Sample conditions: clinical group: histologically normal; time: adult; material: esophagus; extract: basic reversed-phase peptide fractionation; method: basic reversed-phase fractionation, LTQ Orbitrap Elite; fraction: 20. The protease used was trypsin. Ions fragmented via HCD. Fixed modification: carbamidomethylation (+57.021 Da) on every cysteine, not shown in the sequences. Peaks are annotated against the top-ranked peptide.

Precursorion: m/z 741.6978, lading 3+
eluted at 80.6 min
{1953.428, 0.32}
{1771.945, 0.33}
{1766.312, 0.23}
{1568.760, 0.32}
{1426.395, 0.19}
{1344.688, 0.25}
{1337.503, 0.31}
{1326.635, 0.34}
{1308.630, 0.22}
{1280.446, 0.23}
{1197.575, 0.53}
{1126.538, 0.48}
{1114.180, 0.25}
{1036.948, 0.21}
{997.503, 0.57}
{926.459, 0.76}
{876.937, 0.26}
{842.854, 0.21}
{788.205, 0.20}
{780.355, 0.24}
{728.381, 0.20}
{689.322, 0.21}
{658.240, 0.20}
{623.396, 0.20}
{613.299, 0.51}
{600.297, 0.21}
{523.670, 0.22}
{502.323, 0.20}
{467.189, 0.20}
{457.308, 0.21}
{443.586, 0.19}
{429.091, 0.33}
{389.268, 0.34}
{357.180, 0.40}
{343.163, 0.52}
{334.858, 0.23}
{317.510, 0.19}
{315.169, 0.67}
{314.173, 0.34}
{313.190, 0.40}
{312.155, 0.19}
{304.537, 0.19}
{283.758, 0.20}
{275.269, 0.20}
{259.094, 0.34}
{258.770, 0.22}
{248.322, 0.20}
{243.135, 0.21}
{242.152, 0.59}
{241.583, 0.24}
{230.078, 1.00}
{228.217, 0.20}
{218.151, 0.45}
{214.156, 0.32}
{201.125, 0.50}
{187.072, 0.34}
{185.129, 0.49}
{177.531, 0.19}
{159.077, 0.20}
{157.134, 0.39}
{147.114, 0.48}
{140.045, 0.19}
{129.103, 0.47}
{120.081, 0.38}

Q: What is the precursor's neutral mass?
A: The calculation (m/z − 1.00728) × 3 returns 2222.072 Da.

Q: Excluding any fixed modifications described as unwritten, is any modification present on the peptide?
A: Yes, it has carbamylation on the N-terminus.

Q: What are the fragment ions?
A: 230.078 b2, 926.459 y8, 315.169 a3, 997.503 y9, 1197.575 y11, 343.163 b3, 613.299 y5, 201.125 y2-NH3, 1126.538 y10, 147.114 y1, 129.103 y1-H2O, 218.151 y2, 357.180 int. DIQ, 313.190 int. QLA, 314.173 int. ALE, 1326.635 y12, 1568.760 y14, 876.937 y16 2+, 1308.630 y12-H2O, 467.189 int. HEEA

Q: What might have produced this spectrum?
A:
- [Carbamyl]-ADIQLALEEAEAALEHEEAK [confident]

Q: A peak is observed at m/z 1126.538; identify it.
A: The peak at m/z 1126.538 is assigned to y10, which represents the last 10 residues (EAALEHEEAK), charge 1+.